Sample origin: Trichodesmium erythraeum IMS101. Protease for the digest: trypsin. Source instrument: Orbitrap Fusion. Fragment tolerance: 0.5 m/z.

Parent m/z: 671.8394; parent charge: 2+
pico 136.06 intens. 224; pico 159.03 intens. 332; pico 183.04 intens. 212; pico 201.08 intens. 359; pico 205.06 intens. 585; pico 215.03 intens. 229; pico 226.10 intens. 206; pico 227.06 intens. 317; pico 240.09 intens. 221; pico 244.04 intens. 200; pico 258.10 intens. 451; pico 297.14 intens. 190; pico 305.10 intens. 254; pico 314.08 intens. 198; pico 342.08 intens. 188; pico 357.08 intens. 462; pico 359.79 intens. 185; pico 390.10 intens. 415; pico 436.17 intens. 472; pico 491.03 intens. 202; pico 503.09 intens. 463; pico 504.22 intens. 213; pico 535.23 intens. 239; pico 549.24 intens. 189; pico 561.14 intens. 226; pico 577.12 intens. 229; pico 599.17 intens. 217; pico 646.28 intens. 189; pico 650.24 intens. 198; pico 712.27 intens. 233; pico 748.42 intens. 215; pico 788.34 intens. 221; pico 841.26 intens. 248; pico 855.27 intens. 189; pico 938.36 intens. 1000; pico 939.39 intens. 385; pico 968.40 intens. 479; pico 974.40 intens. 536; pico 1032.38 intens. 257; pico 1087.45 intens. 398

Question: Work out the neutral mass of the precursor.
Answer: 1341.664 Da, which is the difference m/z − 1.00728 multiplied by 2.

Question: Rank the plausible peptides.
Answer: FGVTPEYLMSAK
Conf.: 99%
Other candidates: nothing close

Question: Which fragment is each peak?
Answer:
imm(Y): 136.06
y2-NH3: 201.08
b2: 205.06
y3: 305.10
y6²⁺: 357.08
y4: 436.17
y5: 549.24
y6: 712.27
y7: 841.26
y8: 938.36
y8+i: 939.39

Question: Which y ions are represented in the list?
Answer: y3, y4, y5, y6, y7 and y8.

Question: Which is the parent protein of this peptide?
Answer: glutamate synthase (ferredoxin) (Tery_0466, Q119A1), residues 978 to 989.

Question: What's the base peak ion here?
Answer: The peak at m/z 938.36 is the ion y8, which here means the last 8 residues (PEYLMSAK), charge 1+.